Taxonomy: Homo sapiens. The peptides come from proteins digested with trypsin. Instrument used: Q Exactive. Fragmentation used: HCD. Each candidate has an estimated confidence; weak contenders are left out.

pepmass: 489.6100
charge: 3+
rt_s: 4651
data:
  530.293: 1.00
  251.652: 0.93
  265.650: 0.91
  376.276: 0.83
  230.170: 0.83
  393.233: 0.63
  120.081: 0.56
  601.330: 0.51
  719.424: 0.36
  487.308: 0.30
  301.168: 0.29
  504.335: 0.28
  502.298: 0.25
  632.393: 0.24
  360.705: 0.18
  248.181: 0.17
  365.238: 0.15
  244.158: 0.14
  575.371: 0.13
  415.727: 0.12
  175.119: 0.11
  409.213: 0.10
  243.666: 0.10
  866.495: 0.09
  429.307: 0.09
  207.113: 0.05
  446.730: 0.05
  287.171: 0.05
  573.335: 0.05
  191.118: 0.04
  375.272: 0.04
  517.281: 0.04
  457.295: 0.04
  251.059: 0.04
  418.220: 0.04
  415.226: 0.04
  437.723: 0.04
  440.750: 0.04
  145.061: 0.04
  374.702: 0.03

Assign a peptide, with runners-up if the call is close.
[TMT6plex]-YHAFSGAQK[TMT6plex] - 0.99

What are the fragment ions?
* 376.276 = y1 +K[TMT6plex]
* 504.335 = y2 +Q
* 575.371 = y3 +A
* 632.393 = y4 +G
* 719.424 = y5 +S
* 866.495 = y6 +F
* 393.233 = b1 +[TMT6plex]-Y
* 530.293 = b2 +H
* 265.650 = b2^2
* 601.330 = b3 +A
* 301.168 = b3^2
* 374.702 = b4^2 +F
* 418.220 = b5^2 +S
* 446.730 = b6^2 +G
* 487.308 = y2-NH3
* 244.158 = y2-NH3^2
* 409.213 = b5-H2O^2
* 437.723 = b6-H2O^2
* 365.238 = a1
* 502.298 = a2
* 573.335 = a3
* 145.061 = int SG
* 120.081 = immonium F
* 230.170 = whole tag